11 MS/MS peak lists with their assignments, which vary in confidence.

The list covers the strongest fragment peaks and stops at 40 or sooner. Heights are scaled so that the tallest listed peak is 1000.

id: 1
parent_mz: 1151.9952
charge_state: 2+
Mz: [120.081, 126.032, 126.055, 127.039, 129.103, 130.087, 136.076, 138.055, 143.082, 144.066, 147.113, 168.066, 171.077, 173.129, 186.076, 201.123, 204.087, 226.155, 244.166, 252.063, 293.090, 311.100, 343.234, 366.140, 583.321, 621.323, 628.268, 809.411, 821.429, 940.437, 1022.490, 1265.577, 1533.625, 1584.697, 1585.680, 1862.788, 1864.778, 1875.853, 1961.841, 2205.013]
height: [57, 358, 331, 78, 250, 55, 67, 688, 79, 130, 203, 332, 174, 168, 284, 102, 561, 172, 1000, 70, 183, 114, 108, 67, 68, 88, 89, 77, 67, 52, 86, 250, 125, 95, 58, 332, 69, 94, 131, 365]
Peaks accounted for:
F immonium	120.08
y1-18	129.10
y1-17	130.09
Y immonium	136.08
y1	147.11
a2	173.13
b2	201.12
y2-18	226.16
y2	244.17
y3	343.23
b5	583.32
y5	621.32
b7	809.41
y8	940.44
b10-98	1022.49
b12-98	1265.58
b15-98	1584.70
b17-98	1862.79
y17-98	1875.85
b18-98	1961.84
Interpretation: TVEPRPESGS(ph)QDFGDYDVPK
Est. probability: 50%
Other candidates: TVEPRPES(ph)GSQDFGDYDVPK (50%)
Localization is not certain.

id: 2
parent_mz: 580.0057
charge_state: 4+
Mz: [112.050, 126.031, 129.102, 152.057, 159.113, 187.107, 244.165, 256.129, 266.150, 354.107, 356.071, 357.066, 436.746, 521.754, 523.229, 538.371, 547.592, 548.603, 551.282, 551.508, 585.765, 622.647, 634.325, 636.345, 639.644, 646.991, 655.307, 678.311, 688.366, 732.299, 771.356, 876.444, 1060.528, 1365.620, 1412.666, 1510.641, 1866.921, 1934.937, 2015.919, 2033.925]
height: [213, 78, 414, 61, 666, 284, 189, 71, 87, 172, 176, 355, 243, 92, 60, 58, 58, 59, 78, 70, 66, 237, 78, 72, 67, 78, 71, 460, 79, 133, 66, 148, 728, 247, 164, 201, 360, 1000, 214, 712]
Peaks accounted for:
y1-18	129.10
a2	159.11
b2	187.11
y2	244.17
b3-98	256.13
b3	354.11
y8^2	436.75
y18^3	655.31
y15-98^2	771.36
y14-98	1412.67
y14	1510.64
Interpretation: SVS(ph)PVKEPSGDS(ph)DAGKDEKPK
Est. probability: 45%
Other candidates: SVS(ph)PVKEPS(ph)GDSDAGKDEKPK (45%)
Localization is not certain.

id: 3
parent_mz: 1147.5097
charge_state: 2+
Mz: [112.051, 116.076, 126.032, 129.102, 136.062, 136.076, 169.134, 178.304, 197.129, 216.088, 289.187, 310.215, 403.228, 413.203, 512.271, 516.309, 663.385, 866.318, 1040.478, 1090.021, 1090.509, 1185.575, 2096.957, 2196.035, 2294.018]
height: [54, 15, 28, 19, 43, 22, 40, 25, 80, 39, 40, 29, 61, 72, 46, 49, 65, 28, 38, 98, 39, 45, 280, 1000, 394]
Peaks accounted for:
y1-18	129.10
Y immonium	136.08
a2	169.13
b2	197.13
y3	289.19
b3	310.22
y4	403.23
int. PLSD	413.20
b5	512.27
y5	516.31
y6	663.39
y10	1185.58
y19-98	2096.96
precursor	2294.02
Interpretation: VPLSDSLS(ph)DDETEYFLNAAK
Est. probability: 50%
Other candidates: VPLSDS(ph)LSDDETEYFLNAAK (35%)
Localization is not certain.

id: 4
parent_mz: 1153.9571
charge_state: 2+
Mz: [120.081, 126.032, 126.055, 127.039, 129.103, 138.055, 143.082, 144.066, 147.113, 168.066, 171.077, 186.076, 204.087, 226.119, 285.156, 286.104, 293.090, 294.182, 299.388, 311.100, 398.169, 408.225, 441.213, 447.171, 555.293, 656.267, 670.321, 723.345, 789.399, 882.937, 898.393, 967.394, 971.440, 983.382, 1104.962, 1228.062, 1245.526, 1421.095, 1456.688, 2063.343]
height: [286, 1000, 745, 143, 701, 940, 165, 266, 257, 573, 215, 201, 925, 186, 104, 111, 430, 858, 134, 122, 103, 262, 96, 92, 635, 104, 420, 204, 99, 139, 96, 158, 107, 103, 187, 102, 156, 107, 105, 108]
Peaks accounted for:
F immonium	120.08
y1-18	129.10
y1	147.11
b2-18	226.12
y2	294.18
y3	408.23
b5-98	441.21
y4	555.29
y5	670.32
y8	971.44
precursor-98^2	1104.96
Interpretation: KDS(ph)GASGSGGYDSSSDVDFNFK
Est. probability: 25%
Other candidates: KDSGASGSGGYDS(ph)SSDVDFNFK (20%); KDSGAS(ph)GSGGYDSSSDVDFNFK (15%); KDSGASGS(ph)GGYDSSSDVDFNFK (10%)
Localization is not certain.

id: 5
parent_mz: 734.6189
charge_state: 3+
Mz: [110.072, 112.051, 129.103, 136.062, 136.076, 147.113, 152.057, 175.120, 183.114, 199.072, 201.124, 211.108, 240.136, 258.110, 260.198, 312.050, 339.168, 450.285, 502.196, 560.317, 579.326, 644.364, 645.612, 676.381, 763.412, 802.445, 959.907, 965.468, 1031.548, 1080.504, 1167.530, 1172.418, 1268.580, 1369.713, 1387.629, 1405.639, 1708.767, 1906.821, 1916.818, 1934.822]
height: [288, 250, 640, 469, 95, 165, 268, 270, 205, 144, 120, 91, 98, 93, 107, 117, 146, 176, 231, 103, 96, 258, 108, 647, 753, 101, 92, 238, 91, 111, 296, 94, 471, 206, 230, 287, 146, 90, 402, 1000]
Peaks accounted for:
H immonium	110.07
Y immonium	136.08
y1	175.12
y3	450.29
y4	579.33
y5	676.38
y6	763.41
y8	965.47
y9	1080.50
y10	1167.53
y11	1268.58
y12-18	1387.63
y12	1405.64
y15-98	1708.77
Interpretation: VS(ph)EAS(ph)YHTSDSDSPEKFR
Est. probability: 85%
Other candidates: VS(ph)EASY(ph)HTSDSDSPEKFR (10%)
Localization is not certain.
Molecular formula: C86H130N24O40P2; Backbone bonds with an ion: 10 of 17; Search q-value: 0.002

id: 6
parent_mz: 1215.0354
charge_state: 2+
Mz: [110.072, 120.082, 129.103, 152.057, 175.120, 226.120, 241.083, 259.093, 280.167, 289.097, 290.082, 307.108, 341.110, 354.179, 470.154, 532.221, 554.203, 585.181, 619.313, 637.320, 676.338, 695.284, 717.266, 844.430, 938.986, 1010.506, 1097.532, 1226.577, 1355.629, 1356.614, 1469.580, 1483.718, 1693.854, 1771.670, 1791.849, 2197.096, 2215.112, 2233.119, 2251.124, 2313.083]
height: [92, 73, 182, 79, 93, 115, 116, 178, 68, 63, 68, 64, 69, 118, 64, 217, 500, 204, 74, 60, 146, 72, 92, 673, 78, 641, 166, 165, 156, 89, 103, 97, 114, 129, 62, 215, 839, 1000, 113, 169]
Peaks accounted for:
y1	175.12
b2-18	241.08
b2	259.09
b6-98	637.32
y6	676.34
y8	844.43
y10-98	1010.51
y11-98	1097.53
y12-98	1226.58
y13-98	1355.63
y14-98	1483.72
y16-98	1693.85
y16	1791.85
Interpretation: EEVLS(ph)PLKEESPS(ph)PASTANQR
Est. probability: 98%
Molecular formula: C95H159N27O43P2; Backbone bonds with an ion: 5 of 20

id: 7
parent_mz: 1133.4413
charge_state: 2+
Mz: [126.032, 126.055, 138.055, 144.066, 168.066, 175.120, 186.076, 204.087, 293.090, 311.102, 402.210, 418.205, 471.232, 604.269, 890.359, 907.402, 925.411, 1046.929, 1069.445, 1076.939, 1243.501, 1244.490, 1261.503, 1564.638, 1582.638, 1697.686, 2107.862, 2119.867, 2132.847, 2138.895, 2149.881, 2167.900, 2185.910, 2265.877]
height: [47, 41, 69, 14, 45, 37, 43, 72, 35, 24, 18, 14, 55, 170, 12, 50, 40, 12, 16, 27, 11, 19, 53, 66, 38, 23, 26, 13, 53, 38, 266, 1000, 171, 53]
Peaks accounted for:
y1	175.12
b4	402.21
y3	418.21
b5-98	471.23
y5	604.27
b8	890.36
b9-98	907.40
y11-18	1243.50
y11-17	1244.49
y11	1261.50
b15-98	1564.64
y15	1697.69
precursor	2265.88
Interpretation: SASRS(ph)PSHDENQGNDGENER
Est. probability: 85%
Molecular formula: C82H129N32O42P; Backbone bonds with an ion: 7 of 19; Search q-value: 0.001

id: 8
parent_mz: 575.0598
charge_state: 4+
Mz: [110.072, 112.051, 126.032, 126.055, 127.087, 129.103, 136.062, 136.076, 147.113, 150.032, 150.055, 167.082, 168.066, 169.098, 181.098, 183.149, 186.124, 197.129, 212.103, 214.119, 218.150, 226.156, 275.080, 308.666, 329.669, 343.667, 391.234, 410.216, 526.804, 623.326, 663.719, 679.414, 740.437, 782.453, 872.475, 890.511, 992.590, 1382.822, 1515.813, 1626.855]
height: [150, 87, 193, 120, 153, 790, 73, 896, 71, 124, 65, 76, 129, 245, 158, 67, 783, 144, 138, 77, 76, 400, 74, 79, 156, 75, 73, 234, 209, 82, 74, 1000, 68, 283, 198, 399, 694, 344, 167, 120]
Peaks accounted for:
y1-18	129.10
y1	147.11
a2	186.12
b2	214.12
y2	218.15
int. PPPV	391.23
b6-98	623.33
y7	679.41
y15^2	740.44
y9	890.51
y14	1382.82
Interpretation: NVSRPS(ph)PPPVAPKPNPPPVAAK
Est. probability: 80%
Other candidates: NVS(ph)RPSPPPVAPKPNPPPVAAK (10%)
Localization is not certain.

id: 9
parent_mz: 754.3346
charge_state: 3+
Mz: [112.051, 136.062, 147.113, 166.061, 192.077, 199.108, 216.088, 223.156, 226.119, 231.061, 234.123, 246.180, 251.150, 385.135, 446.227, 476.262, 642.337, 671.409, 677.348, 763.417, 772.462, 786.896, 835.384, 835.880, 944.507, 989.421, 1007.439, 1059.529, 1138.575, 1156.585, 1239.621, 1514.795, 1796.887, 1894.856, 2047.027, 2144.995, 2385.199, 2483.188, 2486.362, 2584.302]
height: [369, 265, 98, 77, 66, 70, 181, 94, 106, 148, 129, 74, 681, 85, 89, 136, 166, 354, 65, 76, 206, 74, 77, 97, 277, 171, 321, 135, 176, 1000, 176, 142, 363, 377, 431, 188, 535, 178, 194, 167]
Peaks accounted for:
y1	147.11
int. TP	199.11
a2	223.16
int. PQ	226.12
y2	246.18
b2	251.15
int. PDGD	385.14
b4	476.26
b6-98	642.34
y6	671.41
y7	772.46
y9	944.51
b9-98	1007.44
y10	1059.53
y11-18	1138.58
y11	1156.59
y12-98	1239.62
Interpretation: LHPQPS(ph)PST(ph)PDGDTPTQVVK
Est. probability: 75%
Other candidates: LHPQPS(ph)PS(ph)TPDGDTPTQVVK (20%)
Localization is not certain.

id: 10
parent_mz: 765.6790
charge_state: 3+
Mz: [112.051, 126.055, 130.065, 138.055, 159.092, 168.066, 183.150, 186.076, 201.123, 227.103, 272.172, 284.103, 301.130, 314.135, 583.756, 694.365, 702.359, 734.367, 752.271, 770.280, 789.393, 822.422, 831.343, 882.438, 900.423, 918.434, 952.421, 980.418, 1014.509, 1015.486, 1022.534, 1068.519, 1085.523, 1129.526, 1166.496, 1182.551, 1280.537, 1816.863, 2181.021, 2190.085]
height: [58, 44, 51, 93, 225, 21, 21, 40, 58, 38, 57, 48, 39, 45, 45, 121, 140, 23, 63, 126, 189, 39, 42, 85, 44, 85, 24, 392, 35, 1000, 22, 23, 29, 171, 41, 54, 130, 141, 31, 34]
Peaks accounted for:
W immonium	159.09
int. PE	227.10
y2	272.17
int. WN	301.13
int. PES	314.14
b11^2	583.76
y6	702.36
b8-18	752.27
b8	770.28
y7	789.39
b10-98	882.44
y8-18	900.42
y8	918.43
a10	952.42
b10	980.42
y9	1015.49
b11-98	1068.52
y10	1129.53
b11	1166.50
b12-98	1182.55
b12	1280.54
Interpretation: RSSGGS(ph)TGPLWNPESPTMTPR
Est. probability: 40%
Other candidates: RSS(ph)GGSTGPLWNPESPTMTPR (25%); RS(ph)SGGSTGPLWNPESPTMTPR (20%)
Localization is not certain.

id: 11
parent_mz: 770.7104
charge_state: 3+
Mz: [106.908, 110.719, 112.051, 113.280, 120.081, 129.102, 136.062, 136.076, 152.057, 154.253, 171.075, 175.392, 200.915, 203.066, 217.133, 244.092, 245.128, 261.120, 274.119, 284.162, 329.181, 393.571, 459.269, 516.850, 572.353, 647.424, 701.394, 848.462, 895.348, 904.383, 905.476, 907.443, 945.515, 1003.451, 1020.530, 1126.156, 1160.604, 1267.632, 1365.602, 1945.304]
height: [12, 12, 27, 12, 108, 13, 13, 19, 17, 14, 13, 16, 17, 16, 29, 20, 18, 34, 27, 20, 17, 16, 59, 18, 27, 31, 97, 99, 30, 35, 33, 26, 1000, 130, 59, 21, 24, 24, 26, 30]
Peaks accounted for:
F immonium	120.08
int. PF-28	217.13
int. PF	245.13
b3	329.18
y4	459.27
y5	572.35
y6	701.39
y7	848.46
b8	904.38
b9-98	905.48
y8	945.52
b9	1003.45
y11	1160.60
b13-98	1267.63
b13	1365.60
Interpretation: KAEPVS(ph)PDVFGSAPFELAVNR
Est. probability: 90%
Molecular formula: C101H157N26O34P; Backbone bonds with an ion: 9 of 20; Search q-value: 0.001

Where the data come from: Sampled organism(s): Exaiptasia diaphana. Urea lysis, FASP trypsin/Lys-C digestion, high pH reversed-phase fractionation, TiO2 phosphopeptide enrichment, nanoLC on C18 with Q Exactive HF (DDA) or Orbitrap Fusion Lumos (DIA). The enzyme used for digestion was trypsin. Multiply charged fragments may be listed at their singly charged m/z, since the data were charge-deconvoluted.